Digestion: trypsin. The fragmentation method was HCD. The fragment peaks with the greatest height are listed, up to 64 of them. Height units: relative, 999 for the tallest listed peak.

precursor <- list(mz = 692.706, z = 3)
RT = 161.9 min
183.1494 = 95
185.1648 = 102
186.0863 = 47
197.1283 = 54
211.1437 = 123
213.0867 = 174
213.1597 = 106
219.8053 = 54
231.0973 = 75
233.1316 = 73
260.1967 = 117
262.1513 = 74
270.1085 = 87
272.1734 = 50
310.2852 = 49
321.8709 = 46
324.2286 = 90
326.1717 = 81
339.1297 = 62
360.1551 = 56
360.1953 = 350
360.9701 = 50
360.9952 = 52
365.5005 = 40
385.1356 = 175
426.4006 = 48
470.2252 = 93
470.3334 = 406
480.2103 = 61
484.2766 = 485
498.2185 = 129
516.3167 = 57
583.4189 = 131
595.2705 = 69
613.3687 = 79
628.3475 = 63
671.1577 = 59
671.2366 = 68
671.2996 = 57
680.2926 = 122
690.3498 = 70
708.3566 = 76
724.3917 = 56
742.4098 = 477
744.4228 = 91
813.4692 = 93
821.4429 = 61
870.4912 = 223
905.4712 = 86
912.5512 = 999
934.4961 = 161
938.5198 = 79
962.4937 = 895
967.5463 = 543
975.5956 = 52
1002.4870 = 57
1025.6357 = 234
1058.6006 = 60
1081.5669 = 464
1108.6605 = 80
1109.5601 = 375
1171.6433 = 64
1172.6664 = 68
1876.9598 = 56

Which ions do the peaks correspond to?
260.1967 y2 +IK, 470.3334 y4 +PI, 583.4189 y5 +I, 813.4692 y7 +DD, 870.4912 y8 +G, 967.5463 y9 +P, 484.2766 y9^2, 1171.6433 y11 +GF, 613.3687 b5, 742.4098 b6 +E, 905.4712 b7 +Y, 962.4937 b8 +G, 1109.5601 b9 +F, 724.3917 b6-18, 934.4961 a8, 1081.5669 a9, 183.1494 int IP-28, 211.1437 int IP, 213.0867 int TE-18, 231.0973 int TE, 270.1085 int PGD, 324.2286 int IPI, 326.1717 int DIP, 385.1356 int PGDD, 498.2185 int PGDDI, 595.2705 int PGDDIP

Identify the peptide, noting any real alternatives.
RELLTEYGFPGDDIPIIK
Estimated confidence: very high

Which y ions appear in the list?
y2, y4, y5, y7, y8, y9 and y11.

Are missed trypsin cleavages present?
Uncut after R1; total 1.